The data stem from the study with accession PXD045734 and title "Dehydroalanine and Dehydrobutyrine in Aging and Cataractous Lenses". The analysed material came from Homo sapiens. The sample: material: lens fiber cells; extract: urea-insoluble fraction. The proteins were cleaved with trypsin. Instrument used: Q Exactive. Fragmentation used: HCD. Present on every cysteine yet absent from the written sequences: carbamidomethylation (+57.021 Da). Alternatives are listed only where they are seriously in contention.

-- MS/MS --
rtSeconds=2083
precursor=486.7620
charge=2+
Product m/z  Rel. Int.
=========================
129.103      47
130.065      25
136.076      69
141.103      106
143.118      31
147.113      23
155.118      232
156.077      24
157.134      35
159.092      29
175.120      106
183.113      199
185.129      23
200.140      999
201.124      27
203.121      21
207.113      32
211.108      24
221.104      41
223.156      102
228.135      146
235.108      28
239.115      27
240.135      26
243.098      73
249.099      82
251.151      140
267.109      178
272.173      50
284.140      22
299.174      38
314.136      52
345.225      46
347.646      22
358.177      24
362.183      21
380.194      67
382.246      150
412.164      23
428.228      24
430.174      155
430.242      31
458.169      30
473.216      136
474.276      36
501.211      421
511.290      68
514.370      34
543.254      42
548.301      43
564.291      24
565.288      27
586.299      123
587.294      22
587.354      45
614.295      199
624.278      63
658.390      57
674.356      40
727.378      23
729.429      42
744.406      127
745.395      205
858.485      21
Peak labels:
200.140 a(2)
501.211 AYEH internal
745.395 y(6)
430.174 YEH internal
382.246 y(3)
228.135 b(2)
136.076 imm(Y)
511.290 y(4)
380.194 EHI internal
674.356 y(5)
299.174 b(3)
211.108 b(2)-17
412.164 YEH-18 internal
727.378 y(6)-18
362.183 EHI-18 internal
858.485 y(7)
Match: NIAYEHIL
Assignment confidence: 99%
Not ruled out: none close
Modifications: none
Calculated monoisotopic mass: 971.5076 Da
Mass error: +1.9 ppm
Protein match: Carbonic anhydrase 14 (CA14, Q9ULX7)
Residues: 171-178
Protein's organism: Homo sapiens
Termini: one end was not made by the enzyme
Residues the ladder does not order: H6-L8